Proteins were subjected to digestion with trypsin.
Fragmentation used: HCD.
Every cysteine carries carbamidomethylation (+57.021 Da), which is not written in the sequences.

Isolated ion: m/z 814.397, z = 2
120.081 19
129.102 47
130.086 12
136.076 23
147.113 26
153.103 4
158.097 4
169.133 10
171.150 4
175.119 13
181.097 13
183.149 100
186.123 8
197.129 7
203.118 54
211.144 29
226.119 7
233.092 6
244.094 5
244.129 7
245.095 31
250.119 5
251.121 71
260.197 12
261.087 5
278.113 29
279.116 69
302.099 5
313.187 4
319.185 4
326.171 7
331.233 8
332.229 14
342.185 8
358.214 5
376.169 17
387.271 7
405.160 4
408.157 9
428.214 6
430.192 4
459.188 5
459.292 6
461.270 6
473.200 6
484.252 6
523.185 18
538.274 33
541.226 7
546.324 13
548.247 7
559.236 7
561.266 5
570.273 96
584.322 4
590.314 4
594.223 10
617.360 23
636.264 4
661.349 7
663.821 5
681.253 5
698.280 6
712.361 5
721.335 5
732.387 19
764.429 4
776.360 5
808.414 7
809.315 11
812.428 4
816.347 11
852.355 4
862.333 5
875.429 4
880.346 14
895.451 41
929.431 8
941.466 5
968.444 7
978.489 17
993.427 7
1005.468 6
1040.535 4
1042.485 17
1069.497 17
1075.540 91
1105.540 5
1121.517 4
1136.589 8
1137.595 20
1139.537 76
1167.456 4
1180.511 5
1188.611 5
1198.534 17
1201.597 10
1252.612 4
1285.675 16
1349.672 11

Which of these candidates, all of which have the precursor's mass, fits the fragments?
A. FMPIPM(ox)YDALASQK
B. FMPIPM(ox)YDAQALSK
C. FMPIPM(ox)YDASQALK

Answer: C
Compare the matched b and y ions: 12 for A, 12 for B and 15 for C.

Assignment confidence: 99%
Marked peaks: 120.081 imm F | 129.102 y1-H2O | 130.086 y1-NH3 | 136.076 imm Y | 147.113 y1 | 251.121 a2 | 260.197 y2 | 279.116 b2 | 313.187 internal QAL | 331.233 y3 | 342.185 internal MPI | 376.169 b3 | 408.157 internal PM(ox)Y | 459.292 y4 | 523.185 internal PM(ox)YD | 538.274 y10-CH4SO 2+ | 546.324 y5 | 561.266 y10-H2O 2+ | 570.273 y10 2+ | 594.223 internal PM(ox)YDA | 617.360 y6 | 681.253 internal PM(ox)YDAS | 732.387 y7 | 895.451 y8 | 978.489 y9-CH4SO | 993.427 b8-H2O | 1042.485 y9 | 1075.540 y10-CH4SO | 1139.537 y10 | 1252.612 y11 | 1285.675 y12-CH4SO | 1349.672 y12